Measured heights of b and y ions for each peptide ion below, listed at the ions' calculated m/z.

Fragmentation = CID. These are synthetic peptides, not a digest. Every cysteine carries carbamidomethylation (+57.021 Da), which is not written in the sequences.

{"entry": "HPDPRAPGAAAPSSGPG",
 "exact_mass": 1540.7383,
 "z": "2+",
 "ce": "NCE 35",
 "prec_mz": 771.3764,
 "peaks": [[235.119,6,"b2"],[350.146,26,"b3"],[501.230,10,"y6"],[569.791,3,"b12 2+"],[572.267,2,"y7"],[596.807,9,"y14 2+"],[603.300,1,"b5"],[613.307,2,"b13 2+"],[643.305,3,"y8"],[656.823,11,"b14 2+"],[674.337,5,"b6"],[685.334,6,"b15 2+"],[702.847,31,"y16 2+"],[714.342,6,"y9"],[868.416,2,"y11"],[970.485,1,"b10"],[1041.522,11,"b11"],[1192.607,100,"y14"],[1307.634,10,"y15"],[1404.687,1,"y16"]]}

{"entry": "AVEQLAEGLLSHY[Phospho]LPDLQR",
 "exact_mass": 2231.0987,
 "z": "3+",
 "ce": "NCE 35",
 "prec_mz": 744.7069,
 "peaks": [[300.155,2,"b3"],[314.674,4,"y5 2+"],[416.262,6,"y3"],[428.214,4,"b4"],[531.289,2,"y4"],[541.298,12,"b5"],[561.261,9,"y8 2+"],[604.777,15,"y9 2+"],[612.335,7,"b6"],[624.833,3,"b12 2+"],[628.341,64,"y5"],[661.319,11,"y10 2+"],[717.861,7,"y11 2+"],[798.399,2,"b8"],[802.890,26,"b14 2+"],[810.893,29,"y13 2+"],[846.411,100,"y14 2+"],[902.953,42,"y15 2+"],[911.483,5,"b9"],[966.983,24,"y16 2+"],[984.455,4,"y7"],[1024.567,5,"b10"],[1031.504,79,"y17 2+"],[1111.599,2,"b11"],[1491.688,2,"b13"],[1604.772,1,"b14"]]}

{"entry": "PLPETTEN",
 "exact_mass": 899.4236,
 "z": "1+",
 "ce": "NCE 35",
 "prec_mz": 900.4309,
 "peaks": [[437.239,4,"b4"],[464.199,2,"y4"],[538.287,5,"b5"],[593.241,2,"y5"],[639.335,7,"b6"],[690.294,100,"y6"],[768.377,41,"b7"],[803.378,4,"y7"]]}

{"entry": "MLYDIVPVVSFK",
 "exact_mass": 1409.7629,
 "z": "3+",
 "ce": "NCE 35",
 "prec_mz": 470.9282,
 "peaks": [[338.705,100,"y6 2+"],[480.282,2,"y4"],[579.350,1,"y5"],[583.826,2,"y10 2+"],[636.306,19,"b5"],[676.403,28,"y6"],[735.375,29,"b6"]]}

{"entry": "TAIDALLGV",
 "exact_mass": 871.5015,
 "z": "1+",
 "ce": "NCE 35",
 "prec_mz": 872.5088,
 "peaks": [[401.276,3,"y4"],[472.240,9,"b5"],[585.324,50,"b6"],[587.340,2,"y6"],[698.408,100,"b7"],[700.424,3,"y7"],[755.430,37,"b8"]]}

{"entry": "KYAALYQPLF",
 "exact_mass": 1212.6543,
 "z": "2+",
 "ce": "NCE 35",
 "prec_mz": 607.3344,
 "peaks": [[279.170,6,"y2"],[292.166,4,"b2"],[363.203,3,"b3"],[376.223,74,"y3"],[419.727,6,"b7 2+"],[434.240,12,"b4"],[468.253,19,"b8 2+"],[504.282,33,"y4"],[524.795,47,"b9 2+"],[547.324,40,"b5"],[667.345,19,"y5"],[710.387,55,"b6"],[780.429,9,"y6"],[838.446,100,"b7"],[851.466,5,"y7"],[922.503,2,"y8"],[935.499,3,"b8"],[1048.583,23,"b9"]]}

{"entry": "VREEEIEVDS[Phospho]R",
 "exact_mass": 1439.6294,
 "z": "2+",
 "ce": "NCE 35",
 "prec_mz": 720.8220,
 "peaks": [[256.177,2,"b2"],[322.156,1,"b5 2+"],[342.117,48,"y2"],[343.131,6,"y5 2+"],[378.698,2,"b6 2+"],[385.219,5,"b3"],[399.673,1,"y6 2+"],[443.219,3,"b7 2+"],[457.144,5,"y3"],[464.195,2,"y7 2+"],[514.262,31,"b4"],[528.716,2,"y8 2+"],[550.267,2,"b9 2+"],[556.213,23,"y4"],[593.237,4,"y9 2+"],[643.305,26,"b5"],[685.255,34,"y5"],[756.389,20,"b6"],[798.339,12,"y6"],[885.431,39,"b7"],[927.382,5,"y7"],[984.500,26,"b8"],[1056.425,3,"y8"],[1099.527,100,"b9"],[1185.467,6,"y9"],[1266.525,7,"b10"]]}

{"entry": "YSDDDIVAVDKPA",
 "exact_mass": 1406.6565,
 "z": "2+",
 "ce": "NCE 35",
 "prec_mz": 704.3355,
 "peaks": [[251.103,4,"b2"],[315.203,17,"y3"],[366.130,2,"b3"],[406.747,2,"y8 2+"],[430.230,58,"y4"],[464.261,1,"y9 2+"],[481.157,10,"b4"],[529.298,57,"y5"],[579.288,4,"y11 2+"],[596.183,16,"b5"],[600.335,100,"y6"],[611.285,1,"b11 2+"],[622.804,5,"y12 2+"],[659.812,17,"b12 2+"],[709.268,2,"b6"],[808.336,49,"b7"],[812.488,16,"y8"],[879.373,32,"b8"],[927.515,11,"y9"],[978.441,73,"b9"],[1042.542,5,"y10"],[1093.468,32,"b10"],[1157.568,16,"y11"],[1221.563,70,"b11"],[1244.600,5,"y12"]]}

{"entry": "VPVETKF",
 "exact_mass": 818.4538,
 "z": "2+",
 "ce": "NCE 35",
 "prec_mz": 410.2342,
 "peaks": [[166.086,6,"y1"],[197.128,8,"b2"],[296.197,3,"b3"],[312.174,4,"y5 2+"],[327.695,5,"b6 2+"],[360.700,100,"y6 2+"],[395.229,8,"y3"],[425.239,1,"b4"],[524.271,5,"y4"],[526.287,2,"b5"],[623.340,20,"y5"],[654.382,10,"b6"],[720.393,13,"y6"]]}

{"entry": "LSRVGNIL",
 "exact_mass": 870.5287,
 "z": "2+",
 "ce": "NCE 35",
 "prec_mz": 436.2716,
 "peaks": [[132.102,6,"y1"],[201.123,2,"b2"],[245.186,8,"y2"],[314.182,7,"b6 2+"],[357.224,100,"b3"],[359.229,1,"y3"],[370.724,44,"b7 2+"],[379.730,1,"y7 2+"],[416.250,4,"y4"],[456.293,5,"b4"],[513.314,4,"b5"],[515.319,7,"y5"],[627.357,32,"b6"],[671.420,6,"y6"],[740.441,41,"b7"],[758.452,5,"y7"]]}

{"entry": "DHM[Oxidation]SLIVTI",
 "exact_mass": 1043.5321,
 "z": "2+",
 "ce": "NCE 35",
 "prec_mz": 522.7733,
 "peaks": [[233.150,49,"y2"],[332.218,25,"y3"],[400.129,3,"b3"],[406.702,6,"b7 2+"],[445.302,7,"y4"],[457.226,100,"b8 2+"],[465.260,1,"y8 2+"],[487.161,2,"b4"],[600.245,7,"b5"],[713.329,49,"b6"],[812.397,86,"b7"],[913.445,20,"b8"]]}

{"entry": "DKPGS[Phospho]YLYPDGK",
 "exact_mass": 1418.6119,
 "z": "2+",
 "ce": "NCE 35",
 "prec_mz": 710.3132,
 "peaks": [[204.134,7,"y2"],[244.129,9,"b2"],[319.161,2,"y3"],[341.182,4,"b3"],[346.684,2,"y6 2+"],[364.636,2,"b6 2+"],[398.203,20,"b4"],[416.214,48,"y4"],[421.178,3,"b7 2+"],[428.216,1,"y7 2+"],[502.710,4,"b8 2+"],[511.715,3,"y8 2+"],[540.226,13,"y9 2+"],[551.236,3,"b9 2+"],[565.202,6,"b5"],[579.277,23,"y5"],[588.752,16,"y10 2+"],[608.750,15,"b10 2+"],[637.260,6,"b11 2+"],[652.800,83,"y11 2+"],[692.361,100,"y6"],[728.265,2,"b6"],[841.349,6,"b7"],[855.425,7,"y7"],[1004.412,25,"b8"],[1022.423,1,"y8"],[1079.444,26,"y9"],[1101.465,2,"b9"],[1176.497,34,"y10"],[1216.492,9,"b10"],[1273.514,3,"b11"]]}